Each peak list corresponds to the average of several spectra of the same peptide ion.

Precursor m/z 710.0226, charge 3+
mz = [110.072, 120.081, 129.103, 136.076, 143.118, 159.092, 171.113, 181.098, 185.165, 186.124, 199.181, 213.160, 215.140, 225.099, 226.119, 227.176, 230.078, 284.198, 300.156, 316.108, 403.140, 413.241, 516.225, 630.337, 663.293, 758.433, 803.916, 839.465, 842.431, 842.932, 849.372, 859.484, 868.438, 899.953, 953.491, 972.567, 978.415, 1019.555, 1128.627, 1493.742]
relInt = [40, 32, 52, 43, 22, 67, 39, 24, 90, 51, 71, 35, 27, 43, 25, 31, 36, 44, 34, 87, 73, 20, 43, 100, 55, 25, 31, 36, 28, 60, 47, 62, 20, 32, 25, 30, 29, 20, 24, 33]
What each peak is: 110.07 -> Imm-H; 120.08 -> Imm-F; 159.09 -> Imm-W; 185.17 -> a2; 213.16 -> b2; 316.11 -> y2; 403.14 -> y3; 516.23 -> y4; 663.29 -> y5; 839.47 -> b8; 849.37 -> y6; 978.42 -> y7; 1019.56 -> b10-H2O
First choice: VLGKPQTDPTLEWFLSHC[+57.0215] (good)
Calculated mass: 2127.0459 Da; Share of listed intensity explained: 39%; Species: Escherichia coli; Order not fixed by the main ion series: V1-L2, G3-D8, P9-L11, H17-C18

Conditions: Origin (species): Escherichia coli. Fragmentation was carried out by HCD.